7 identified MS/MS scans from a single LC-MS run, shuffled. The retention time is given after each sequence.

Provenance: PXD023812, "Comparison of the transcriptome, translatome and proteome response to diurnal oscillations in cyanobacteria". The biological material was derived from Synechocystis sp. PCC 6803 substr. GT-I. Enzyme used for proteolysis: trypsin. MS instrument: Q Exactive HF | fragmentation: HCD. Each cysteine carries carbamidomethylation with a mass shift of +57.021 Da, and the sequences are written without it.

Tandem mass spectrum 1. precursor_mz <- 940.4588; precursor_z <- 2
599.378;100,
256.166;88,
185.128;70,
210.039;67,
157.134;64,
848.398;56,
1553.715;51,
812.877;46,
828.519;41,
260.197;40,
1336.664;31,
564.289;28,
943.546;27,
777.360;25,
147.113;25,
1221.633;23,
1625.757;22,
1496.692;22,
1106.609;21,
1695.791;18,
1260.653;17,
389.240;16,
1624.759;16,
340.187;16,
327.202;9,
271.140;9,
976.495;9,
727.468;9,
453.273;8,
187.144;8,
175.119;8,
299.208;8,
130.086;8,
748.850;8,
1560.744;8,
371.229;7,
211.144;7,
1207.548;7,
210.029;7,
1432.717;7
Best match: AIAAGCDDYDTKPIEIK
Confidence: 0.99
Fragment annotation: 599.378 (y5), 256.166 (b3), 185.128 (b2), 157.134 (a2), 848.398 (y15 2+), 1553.715 (y13), 812.877 (y14 2+), 828.519 (y7), 260.197 (y2), 1336.664 (y11), 943.546 (y8), 777.360 (y13 2+), 147.113 (y1), 1221.633 (y10), 1625.757 (y14 13C), 1496.692 (y12), 1106.609 (y9), 1695.791 (y15), 389.240 (y3), 1624.759 (y14), 340.187 (int(PIE)), 327.202 (b4), 727.468 (y6), 453.273 (int(PIEI)), 299.208 (a4), 130.086 (y1-NH3), 748.850 (y12 2+), 371.229 (y3-H2O), 211.144 (int(PI))
Eluted at 33.2 min

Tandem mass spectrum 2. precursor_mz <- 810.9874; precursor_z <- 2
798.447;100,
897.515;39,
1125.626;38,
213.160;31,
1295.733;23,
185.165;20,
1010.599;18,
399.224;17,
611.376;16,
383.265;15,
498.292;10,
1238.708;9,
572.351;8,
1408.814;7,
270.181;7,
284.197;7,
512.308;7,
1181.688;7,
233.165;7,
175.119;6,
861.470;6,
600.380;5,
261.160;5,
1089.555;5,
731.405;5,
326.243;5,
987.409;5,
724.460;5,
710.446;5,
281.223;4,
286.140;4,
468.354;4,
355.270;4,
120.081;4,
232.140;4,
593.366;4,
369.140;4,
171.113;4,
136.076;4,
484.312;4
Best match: VLLGLDIVPEGLQVR
Confidence: 0.99
Fragment annotation: 798.447 (y7), 897.515 (y8), 1125.626 (y10), 213.160 (b2), 1295.733 (y12), 185.165 (a2), 1010.599 (y9), 399.224 (int(LGLD)), 611.376 (b6), 383.265 (b4), 1238.708 (y11), 572.351 (y5), 1408.814 (y13), 284.197 (int(LLG)), 175.119 (y1), 326.243 (b3), 724.460 (b7), 286.140 (int(GLD)), 355.270 (a4), 593.366 (b6-H2O), 171.113 (int(LG))
Eluted at 63.6 min

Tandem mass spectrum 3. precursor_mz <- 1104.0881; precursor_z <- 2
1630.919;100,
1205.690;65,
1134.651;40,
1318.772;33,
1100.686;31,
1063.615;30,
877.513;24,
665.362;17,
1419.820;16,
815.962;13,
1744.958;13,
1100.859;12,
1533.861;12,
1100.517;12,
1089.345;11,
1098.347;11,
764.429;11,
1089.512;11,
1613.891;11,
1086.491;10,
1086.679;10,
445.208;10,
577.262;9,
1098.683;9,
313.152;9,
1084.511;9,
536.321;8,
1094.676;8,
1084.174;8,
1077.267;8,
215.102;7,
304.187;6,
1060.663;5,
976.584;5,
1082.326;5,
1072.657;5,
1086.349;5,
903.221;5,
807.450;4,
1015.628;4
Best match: VDFTNPNTLAASVLVETLFR
Confidence: 0.99
Fragment annotation: 1630.919 (y15), 1205.690 (y11), 1134.651 (y10), 1318.772 (y12), 1063.615 (y9), 877.513 (y7), 665.362 (y5), 1419.820 (y13), 815.962 (y15 2+), 1744.958 (y16), 1533.861 (y14), 764.429 (y6), 1613.891 (y15-NH3), 445.208 (b4-H2O), 577.262 (b5), 313.152 (int(TNP)), 536.321 (y4), 215.102 (b2), 976.584 (y8), 807.450 (y15-NH3 2+)
Eluted at 80.0 min

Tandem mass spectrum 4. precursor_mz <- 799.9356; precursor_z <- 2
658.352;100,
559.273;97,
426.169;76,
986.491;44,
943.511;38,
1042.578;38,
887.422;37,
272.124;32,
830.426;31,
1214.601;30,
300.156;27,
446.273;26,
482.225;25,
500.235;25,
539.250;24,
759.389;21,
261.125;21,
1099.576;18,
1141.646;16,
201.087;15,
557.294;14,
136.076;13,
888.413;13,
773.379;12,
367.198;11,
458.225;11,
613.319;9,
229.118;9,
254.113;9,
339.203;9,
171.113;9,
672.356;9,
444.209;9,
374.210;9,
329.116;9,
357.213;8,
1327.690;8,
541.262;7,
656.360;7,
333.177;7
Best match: LGESAVVLASIPEEGK
Confidence: 0.99
Fragment annotation: 559.273 (y5), 943.511 (y9), 1042.578 (y10), 830.426 (y8), 300.156 (b3), 759.389 (y7), 1141.646 (y11), 557.294 (b6), 458.225 (b5), 171.113 (b2), 672.356 (y6), 444.209 (y4-H2O), 357.213 (int(SAVV)), 541.262 (y5-H2O), 656.360 (b7), 333.177 (y3)
Eluted at 47.0 min

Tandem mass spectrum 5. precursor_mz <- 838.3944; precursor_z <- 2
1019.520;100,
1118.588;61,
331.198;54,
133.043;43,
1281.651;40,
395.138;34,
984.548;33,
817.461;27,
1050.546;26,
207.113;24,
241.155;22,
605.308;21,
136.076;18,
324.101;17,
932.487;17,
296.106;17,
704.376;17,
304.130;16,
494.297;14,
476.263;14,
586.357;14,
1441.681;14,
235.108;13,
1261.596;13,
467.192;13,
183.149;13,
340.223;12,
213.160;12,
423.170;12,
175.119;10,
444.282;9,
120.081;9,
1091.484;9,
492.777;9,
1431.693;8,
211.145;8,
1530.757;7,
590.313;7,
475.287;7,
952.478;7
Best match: SFCYVSDLVEGLMR
Confidence: 0.99
Fragment annotation: 1019.520 (y9), 1118.588 (y10), 133.043 (immonium C(cam)), 1281.651 (y11), 395.138 (b3), 817.461 (y7), 207.113 (a2), 605.308 (y5), 136.076 (immonium Y), 324.101 (int(CY)), 932.487 (y8), 296.106 (int(CY-CO)), 704.376 (y6), 476.263 (y4), 1441.681 (y12), 235.108 (b2), 213.160 (int(LV)), 423.170 (int(CYV)), 175.119 (y1), 120.081 (immonium F)
Probably co-isolated: GEYGGLVYLPISAENDFVAAIPSK (3+), giving 331.198 (y3), 444.282 (y4), 586.357 (y6), 952.478 (b9)
Eluted at 66.8 min

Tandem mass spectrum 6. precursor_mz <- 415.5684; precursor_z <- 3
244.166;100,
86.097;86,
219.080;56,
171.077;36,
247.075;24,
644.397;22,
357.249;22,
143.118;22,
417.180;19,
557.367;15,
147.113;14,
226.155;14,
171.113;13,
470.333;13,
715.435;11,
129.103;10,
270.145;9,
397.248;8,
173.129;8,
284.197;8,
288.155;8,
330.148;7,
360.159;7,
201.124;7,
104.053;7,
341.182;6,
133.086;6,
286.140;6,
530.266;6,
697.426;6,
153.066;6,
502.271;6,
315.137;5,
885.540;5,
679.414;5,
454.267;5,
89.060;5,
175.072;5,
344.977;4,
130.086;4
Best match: DMLGLASSLLPK
Confidence: 0.99
Fragment annotation: 244.166 (y2), 86.097 (immonium L/I), 219.080 (a2), 247.075 (b2), 644.397 (y6), 357.249 (y3), 143.118 (int(LG-CO)), 417.180 (b4), 557.367 (y5), 147.113 (y1), 226.155 (y2-H2O), 171.113 (int(LG)), 470.333 (y4), 715.435 (y7), 129.103 (y1-H2O), 270.145 (int(SSL-H2O)), 173.129 (int(SL-CO)), 284.197 (int(LGL)), 288.155 (int(SSL)), 360.159 (b3), 201.124 (int(SL)), 104.053 (immonium M), 530.266 (b5), 697.426 (y7-H2O), 502.271 (a5), 885.540 (y9), 175.072 (int(SS)), 130.086 (y1-NH3)
Eluted at 67.6 min

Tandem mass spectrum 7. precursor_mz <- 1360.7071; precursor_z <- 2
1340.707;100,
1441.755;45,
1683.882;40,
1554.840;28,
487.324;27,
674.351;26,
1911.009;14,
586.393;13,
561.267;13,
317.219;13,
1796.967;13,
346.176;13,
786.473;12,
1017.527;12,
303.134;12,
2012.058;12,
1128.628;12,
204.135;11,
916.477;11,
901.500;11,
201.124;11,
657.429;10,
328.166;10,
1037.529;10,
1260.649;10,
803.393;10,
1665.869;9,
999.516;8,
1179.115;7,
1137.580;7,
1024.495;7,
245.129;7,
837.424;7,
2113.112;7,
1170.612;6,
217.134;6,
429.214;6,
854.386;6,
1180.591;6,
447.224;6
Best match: TVYPFTTNIELTPDNIDEAVGLIGK
Confidence: 0.99
Fragment annotation: 1340.707 (y13), 1441.755 (y14), 1683.882 (y16), 1554.840 (y15), 487.324 (y5), 674.351 (int(PFTTNI)), 1911.009 (y18), 586.393 (y6), 561.267 (int(PFTTN)), 317.219 (y3), 1796.967 (y17), 346.176 (b3-H2O), 786.473 (y8), 2012.058 (y19), 1128.628 (y11), 204.135 (y2), 901.500 (y9), 201.124 (b2), 657.429 (y7), 1037.529 (b9), 1260.649 (y23 2+), 1665.869 (y16-H2O), 1179.115 (y22 2+), 245.129 (int(PF)), 2113.112 (y20), 1170.612 (y22-NH3 2+), 217.134 (int(PF-CO)), 447.224 (int(PFTT))
Eluted at 68.8 min